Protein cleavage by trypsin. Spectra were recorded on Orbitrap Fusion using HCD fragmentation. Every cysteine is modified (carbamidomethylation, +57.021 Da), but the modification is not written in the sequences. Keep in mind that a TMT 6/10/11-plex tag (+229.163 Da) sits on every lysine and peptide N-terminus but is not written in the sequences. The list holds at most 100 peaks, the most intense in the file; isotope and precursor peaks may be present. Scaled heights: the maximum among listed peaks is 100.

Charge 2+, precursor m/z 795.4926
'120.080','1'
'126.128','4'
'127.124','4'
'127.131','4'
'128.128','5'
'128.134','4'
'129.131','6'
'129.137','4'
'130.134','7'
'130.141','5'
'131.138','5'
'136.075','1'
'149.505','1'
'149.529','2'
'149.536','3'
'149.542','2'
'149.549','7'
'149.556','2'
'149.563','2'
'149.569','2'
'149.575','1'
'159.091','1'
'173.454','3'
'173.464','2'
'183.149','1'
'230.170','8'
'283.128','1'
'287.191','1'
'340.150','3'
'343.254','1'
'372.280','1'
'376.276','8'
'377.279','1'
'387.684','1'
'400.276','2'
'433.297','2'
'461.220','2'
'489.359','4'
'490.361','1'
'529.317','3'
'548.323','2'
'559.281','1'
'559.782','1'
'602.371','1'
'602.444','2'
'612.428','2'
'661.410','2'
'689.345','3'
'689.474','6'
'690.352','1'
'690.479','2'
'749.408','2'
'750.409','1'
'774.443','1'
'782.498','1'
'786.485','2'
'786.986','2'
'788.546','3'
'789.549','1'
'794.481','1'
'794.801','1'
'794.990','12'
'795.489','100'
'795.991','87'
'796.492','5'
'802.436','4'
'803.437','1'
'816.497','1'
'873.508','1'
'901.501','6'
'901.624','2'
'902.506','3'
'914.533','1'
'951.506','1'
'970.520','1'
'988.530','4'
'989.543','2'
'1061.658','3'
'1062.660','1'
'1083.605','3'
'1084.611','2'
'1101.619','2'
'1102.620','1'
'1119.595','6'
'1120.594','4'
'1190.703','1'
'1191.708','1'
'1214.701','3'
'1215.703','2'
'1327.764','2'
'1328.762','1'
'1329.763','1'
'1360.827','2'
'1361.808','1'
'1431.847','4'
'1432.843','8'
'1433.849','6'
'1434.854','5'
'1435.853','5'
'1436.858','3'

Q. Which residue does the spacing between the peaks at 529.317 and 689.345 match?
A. The interval measures 160.028 and matches cysteine (C) with carbamidomethylation, residue mass 160.031.

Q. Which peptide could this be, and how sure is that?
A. GLECLVSILK (99%)

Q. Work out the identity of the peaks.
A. 126.128 is tag reporter; 127.124 is tag reporter; 127.131 is tag reporter; 128.128 is tag reporter; 128.134 is tag reporter; 129.131 is tag reporter; 129.137 is tag reporter; 130.134 is tag reporter; 130.141 is tag reporter; 131.138 is tag reporter; 230.170 is intact tag; 287.191 is b1; 372.280 is a2; 376.276 is y1; 377.279 is y1 iso1; 400.276 is b2; 489.359 is y2; 490.361 is y2 iso1; 529.317 is b3; 602.444 is y3; 689.345 is b4; 689.474 is y4; 690.352 is b4 iso1; 690.479 is y4 iso1; 786.485 is p-H2O++; 786.986 is p-H2O++ iso1; 788.546 is y5; 789.549 is y5 iso1; 795.489 is p++; 795.991 is p++ iso1; 796.492 is p++ iso2; 802.436 is b5; 803.437 is b5 iso1; 873.508 is a6; 901.501 is b6; 901.624 is y6; 902.506 is b6 iso1; 970.520 is b7-H2O; 988.530 is b7; 1061.658 is y7; 1062.660 is y7 iso1; 1083.605 is b8-H2O; 1084.611 is b8-H2O iso1; 1101.619 is b8; 1102.620 is b8 iso1; 1190.703 is y8; 1191.708 is y8 iso1; 1214.701 is b9; 1215.703 is b9 iso1

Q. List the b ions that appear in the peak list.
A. b1, b2, b3, b4, b5, b6, b7, b8 and b9.

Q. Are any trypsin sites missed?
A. None were missed.